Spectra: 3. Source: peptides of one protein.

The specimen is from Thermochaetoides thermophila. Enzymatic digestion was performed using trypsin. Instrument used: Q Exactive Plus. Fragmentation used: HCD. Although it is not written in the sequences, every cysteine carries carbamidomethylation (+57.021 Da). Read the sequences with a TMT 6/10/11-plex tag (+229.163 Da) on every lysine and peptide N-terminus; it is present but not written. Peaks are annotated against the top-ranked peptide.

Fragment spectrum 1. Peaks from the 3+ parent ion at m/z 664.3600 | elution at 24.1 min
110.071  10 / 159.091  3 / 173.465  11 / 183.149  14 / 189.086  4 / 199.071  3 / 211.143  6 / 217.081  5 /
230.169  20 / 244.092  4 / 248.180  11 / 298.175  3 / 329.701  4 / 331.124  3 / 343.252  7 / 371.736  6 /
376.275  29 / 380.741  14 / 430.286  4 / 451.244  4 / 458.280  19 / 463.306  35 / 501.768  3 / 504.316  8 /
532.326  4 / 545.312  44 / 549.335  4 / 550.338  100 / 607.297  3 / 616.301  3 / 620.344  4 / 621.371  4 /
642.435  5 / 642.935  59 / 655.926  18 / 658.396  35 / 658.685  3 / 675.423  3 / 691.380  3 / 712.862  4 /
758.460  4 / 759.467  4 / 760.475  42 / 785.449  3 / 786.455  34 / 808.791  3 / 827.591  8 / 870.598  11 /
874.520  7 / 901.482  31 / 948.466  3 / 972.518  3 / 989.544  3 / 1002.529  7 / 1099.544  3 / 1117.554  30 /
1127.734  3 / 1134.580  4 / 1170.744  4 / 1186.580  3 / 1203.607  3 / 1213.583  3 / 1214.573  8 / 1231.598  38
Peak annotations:
m/z 376.275: y1+ +K
m/z 463.306: y2+ +S
m/z 550.338: y3+ +S
m/z 760.475: y5+ +PL
m/z 380.741: y5++
m/z 874.520: y6+ +N
m/z 989.544: y7+ +D
m/z 343.252: b1+ +L
m/z 430.286: b2+ +S
m/z 545.312: b3+ +D
m/z 658.396: b4+ +L
m/z 786.455: b5+ +Q
m/z 901.482: b6+ +D
m/z 1002.529: b7+ +T
m/z 1117.554: b8+ +D
m/z 1231.598: b9+ +N
m/z 532.326: y3-H2O+
m/z 371.736: y5-H2O++
m/z 972.518: y7-NH3+
m/z 1099.544: b8-H2O+
m/z 1213.583: b9-H2O+
m/z 1214.573: b9-NH3+
m/z 758.460: a5+
m/z 1203.607: a9+
m/z 658.685: precursor-NH3+++
m/z 183.149: int PL-CO
m/z 189.086: int DT-CO
m/z 199.071: int DT-H2O
m/z 211.143: int PL
m/z 217.081: int DT
m/z 244.092: int QD
m/z 298.175: int PLS
m/z 331.124: int TDN
m/z 230.169: tag ion
Likeliest peptide: LSDLQDTDNPLSSK
Est. probability: 99%

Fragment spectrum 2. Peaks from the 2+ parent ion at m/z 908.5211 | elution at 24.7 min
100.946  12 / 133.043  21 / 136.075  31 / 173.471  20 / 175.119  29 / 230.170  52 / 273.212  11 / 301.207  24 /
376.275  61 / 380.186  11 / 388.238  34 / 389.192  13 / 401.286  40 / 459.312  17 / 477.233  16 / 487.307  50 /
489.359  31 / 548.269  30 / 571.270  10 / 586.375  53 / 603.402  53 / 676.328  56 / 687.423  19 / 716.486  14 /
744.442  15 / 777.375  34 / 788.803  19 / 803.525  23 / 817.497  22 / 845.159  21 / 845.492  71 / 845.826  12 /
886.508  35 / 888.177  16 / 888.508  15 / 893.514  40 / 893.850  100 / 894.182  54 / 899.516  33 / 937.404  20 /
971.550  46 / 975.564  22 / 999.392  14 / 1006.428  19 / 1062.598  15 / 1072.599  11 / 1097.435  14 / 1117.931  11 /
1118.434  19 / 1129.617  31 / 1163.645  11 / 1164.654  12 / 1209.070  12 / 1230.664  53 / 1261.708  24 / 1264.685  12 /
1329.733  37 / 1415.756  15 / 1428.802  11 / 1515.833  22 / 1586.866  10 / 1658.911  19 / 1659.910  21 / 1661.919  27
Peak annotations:
m/z 175.119: y1+ +R
m/z 401.286: y3+ +LI
m/z 971.550: y9+
m/z 1072.599: y10+ +T
m/z 1129.617: y11+ +G
m/z 1230.664: y12+ +T
m/z 1329.733: y13+ +V
m/z 1428.802: y14+ +V
m/z 1515.833: y15+ +S
m/z 301.207: b1+ +A
m/z 388.238: b2+ +S
m/z 487.307: b3+ +V
m/z 586.375: b4+ +V
m/z 687.423: b5+ +T
m/z 744.442: b6+ +G
m/z 845.492: b7+ +T
m/z 1415.756: b13+
m/z 273.212: a1+
m/z 459.312: a3+
m/z 817.497: a7+
m/z 899.516: precursor-H2O++
m/z 571.270: int PGTVTD
m/z 230.170: tag ion
Likeliest peptide: ASVVTGTPGTVTDLIR
Est. probability: 99%

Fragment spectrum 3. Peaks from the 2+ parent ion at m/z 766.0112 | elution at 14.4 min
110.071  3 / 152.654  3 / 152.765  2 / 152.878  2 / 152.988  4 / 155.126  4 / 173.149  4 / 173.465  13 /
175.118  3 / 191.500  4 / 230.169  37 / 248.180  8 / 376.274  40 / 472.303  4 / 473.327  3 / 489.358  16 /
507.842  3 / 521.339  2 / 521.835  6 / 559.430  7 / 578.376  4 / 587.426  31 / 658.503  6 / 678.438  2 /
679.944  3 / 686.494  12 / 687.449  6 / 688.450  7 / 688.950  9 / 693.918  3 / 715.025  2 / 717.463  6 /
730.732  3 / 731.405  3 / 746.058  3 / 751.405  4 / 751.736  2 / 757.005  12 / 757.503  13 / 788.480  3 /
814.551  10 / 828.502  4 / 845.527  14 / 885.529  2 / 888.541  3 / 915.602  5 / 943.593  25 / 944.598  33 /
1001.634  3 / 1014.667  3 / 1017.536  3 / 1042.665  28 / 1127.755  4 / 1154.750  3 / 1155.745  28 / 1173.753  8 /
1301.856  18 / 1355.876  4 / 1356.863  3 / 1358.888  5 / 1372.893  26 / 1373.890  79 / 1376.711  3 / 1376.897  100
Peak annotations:
m/z 376.274: y1+ +K
m/z 489.358: y2+ +I
m/z 717.463: y4+ +EV
m/z 845.527: y5+ +Q
m/z 944.598: y6+ +V
m/z 587.426: b1+ +K
m/z 686.494: b2+ +V
m/z 814.551: b3+ +Q
m/z 943.593: b4+ +E
m/z 472.303: b4++
m/z 1042.665: b5+ +V
m/z 521.835: b5++
m/z 1155.745: b6+ +I
m/z 578.376: b6++
m/z 828.502: y5-NH3+
m/z 559.430: a1+
m/z 658.503: a2+
m/z 915.602: a4+
m/z 1014.667: a5+
m/z 1127.755: a6+
m/z 757.005: precursor-H2O++
m/z 757.503: precursor-NH3++
m/z 230.169: tag ion
Likeliest peptide: KVQEVIK
Est. probability: 95%

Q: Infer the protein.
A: RNA helicase (CTHT_0052410, G0SDN5, Chaetomium thermophilum).

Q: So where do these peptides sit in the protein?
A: LSDLQDTDNPLSSK (157-170), ASVVTGTPGTVTDLIR (291-306), KVQEVIK (558-564).

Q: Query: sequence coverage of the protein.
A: covered=37; length=580 residues; coverage=6%